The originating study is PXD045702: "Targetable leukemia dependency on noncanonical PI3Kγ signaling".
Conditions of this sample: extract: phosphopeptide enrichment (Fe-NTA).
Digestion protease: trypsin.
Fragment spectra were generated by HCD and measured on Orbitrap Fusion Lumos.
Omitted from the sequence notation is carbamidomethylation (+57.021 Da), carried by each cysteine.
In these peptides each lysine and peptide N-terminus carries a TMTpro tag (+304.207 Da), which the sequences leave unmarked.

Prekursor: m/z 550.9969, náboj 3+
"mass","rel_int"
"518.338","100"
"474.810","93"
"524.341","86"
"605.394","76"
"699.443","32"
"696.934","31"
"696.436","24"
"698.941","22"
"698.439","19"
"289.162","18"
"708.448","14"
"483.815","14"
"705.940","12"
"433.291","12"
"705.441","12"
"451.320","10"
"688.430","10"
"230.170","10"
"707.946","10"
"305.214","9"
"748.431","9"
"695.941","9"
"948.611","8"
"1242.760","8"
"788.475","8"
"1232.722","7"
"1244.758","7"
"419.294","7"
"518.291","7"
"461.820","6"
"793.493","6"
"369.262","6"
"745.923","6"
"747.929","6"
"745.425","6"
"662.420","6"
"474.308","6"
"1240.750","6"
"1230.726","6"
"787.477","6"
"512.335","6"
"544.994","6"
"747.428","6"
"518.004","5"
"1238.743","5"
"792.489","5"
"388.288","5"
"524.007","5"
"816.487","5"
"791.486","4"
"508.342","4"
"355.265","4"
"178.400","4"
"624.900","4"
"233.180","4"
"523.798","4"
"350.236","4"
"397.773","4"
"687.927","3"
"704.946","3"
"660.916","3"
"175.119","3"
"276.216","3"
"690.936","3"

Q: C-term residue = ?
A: Lysine, symbol K.

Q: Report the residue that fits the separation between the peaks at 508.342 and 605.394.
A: Difference 97.052, in line with proline (P) (residue mass 97.053).

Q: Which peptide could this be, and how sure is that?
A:
- KGAT[Phospho]PGK [high, 99%]

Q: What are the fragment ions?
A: 305.214 tag ion, 369.262 b1 2+, 397.773 b2 2+, 433.291 b3 2+, 451.320 y1, 474.810 b4-H3PO4 2+, 508.342 y2, 518.338 precursor-H3PO4 3+, 523.798 b4 2+, 544.994 precursor-H2O 3+, 605.394 y3, 688.430 y4-H3PO4, 816.487 y6-H3PO4, 948.611 b4-H3PO4

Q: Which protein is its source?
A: Nucleolin (NCL, P19338), residues 110 to 116.